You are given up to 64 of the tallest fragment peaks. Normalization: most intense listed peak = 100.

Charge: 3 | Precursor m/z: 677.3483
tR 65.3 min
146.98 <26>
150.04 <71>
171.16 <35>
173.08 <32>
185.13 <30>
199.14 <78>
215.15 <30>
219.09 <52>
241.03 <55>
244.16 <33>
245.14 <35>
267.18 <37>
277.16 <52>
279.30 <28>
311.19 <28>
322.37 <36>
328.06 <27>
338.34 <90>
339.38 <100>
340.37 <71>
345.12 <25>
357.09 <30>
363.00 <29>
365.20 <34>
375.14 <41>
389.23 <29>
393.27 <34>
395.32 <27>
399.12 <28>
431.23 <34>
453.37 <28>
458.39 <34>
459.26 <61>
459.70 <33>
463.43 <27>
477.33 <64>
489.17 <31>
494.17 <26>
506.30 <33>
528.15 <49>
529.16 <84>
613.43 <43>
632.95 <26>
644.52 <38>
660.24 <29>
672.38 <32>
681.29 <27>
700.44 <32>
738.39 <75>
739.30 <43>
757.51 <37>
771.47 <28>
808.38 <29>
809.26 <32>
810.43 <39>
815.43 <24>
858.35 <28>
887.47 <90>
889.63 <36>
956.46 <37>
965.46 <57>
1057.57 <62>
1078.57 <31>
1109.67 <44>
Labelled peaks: 146.98 y1; 171.16 a2; 199.14 b2; 389.23 y3; 644.52 b6; 681.29 y5; 738.39 y6; 739.30 y6+i; 815.43 b8; 956.46 y8; 1057.57 y9
First choice: VVLQGFGNASTFAGEYLEK (confidence 99%)
Chemical formula: C93H140N22O29; Theoretical neutral mass: 2029.0157 Da; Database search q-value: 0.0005; Taxon: Nitrosopumilus maritimus; Order not shown by the fragments: L3-F6, G7-N8, A9-S10, F12-A13, E15-Y16, L17-E18

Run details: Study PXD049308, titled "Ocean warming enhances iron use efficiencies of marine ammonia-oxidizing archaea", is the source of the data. This one is from Nitrosopumilus maritimus SCM1. Peptides were produced with trypsin as the protease. Data were collected on Orbitrap Fusion. The fragment scans are low resolution (about ±0.5 m/z).